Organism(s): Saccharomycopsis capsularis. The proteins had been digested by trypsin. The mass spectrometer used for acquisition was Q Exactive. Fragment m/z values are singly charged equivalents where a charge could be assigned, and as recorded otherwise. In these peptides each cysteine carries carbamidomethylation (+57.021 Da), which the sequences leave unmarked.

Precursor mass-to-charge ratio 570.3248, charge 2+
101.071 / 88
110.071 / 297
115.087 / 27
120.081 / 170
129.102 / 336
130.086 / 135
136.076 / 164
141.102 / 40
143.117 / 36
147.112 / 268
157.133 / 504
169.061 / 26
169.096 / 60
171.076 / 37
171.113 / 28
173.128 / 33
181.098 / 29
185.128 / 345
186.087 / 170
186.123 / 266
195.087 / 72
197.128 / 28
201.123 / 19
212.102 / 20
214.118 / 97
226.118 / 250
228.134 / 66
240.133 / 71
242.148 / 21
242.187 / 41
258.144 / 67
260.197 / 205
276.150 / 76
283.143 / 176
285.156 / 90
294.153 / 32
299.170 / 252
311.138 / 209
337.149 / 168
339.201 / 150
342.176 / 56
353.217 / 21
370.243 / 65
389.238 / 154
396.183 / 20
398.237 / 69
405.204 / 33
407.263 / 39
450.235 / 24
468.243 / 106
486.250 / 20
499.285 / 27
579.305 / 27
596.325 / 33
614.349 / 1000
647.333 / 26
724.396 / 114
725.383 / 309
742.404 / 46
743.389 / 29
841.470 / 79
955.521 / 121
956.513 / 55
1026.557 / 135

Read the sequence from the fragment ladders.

Given a precursor m/z of 570.3248 and a charge of 2+, the neutral mass equals 1138.635 Da.

Here is the y series, read from the C-terminus and starting from water plus a proton (19.018):
y1 147.112: +128.094 = K
y3 389.238: +242.126 = a gap consistent with E + L/I, or K + N
y5 614.349: +225.111 = a gap consistent with P + Q
y6 742.404: +128.055 = Q
y7 841.470: +99.066 = V
y8 955.521: +114.051 = N
y9 1026.557: +71.036 = A
Final y -> MH+: 113.09 = L/I

b ions read from the N-terminal end; the starting point is a proton (1.007):
b2 185.128: +184.121 = a gap consistent with A + L/I
b3 299.170: +114.042 = N
b4 398.237: +99.067 = V

So far the sequence reads LANVQ(225.111 Da)(242.126 Da)K, with masses in place of the unread parts. Leu and Ile weigh the same, so both are written L.

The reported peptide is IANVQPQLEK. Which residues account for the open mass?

PQ accounts for the 225.111 gap (calc. 225.111).
LE accounts for the 242.126 gap (calc. 242.127).
The peptide's calculated mass is 1138.635 Da.

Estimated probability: 0.99
What each peak is: imm(Q) = 101.071; y1-H2O = 129.102; y1-NH3 = 130.086; y1 = 147.112; a2 = 157.133; b2 = 185.128; internal AN = 186.087; internal NV-CO = 186.123; internal NV = 214.118; internal QP = 226.118; internal VQ = 228.134; internal QL = 242.148; y2-H2O = 258.144; internal ANV = 285.156; b3 = 299.170; internal PQL = 339.201; internal NVQ = 342.176; a4 = 370.243; y3 = 389.238; b4 = 398.237; internal PQLE = 468.243; y4-H2O = 499.285; y5 = 614.349; y6-H2O = 724.396; y6-NH3 = 725.383; y6 = 742.404; y7 = 841.470; y8 = 955.521; y9 = 1026.557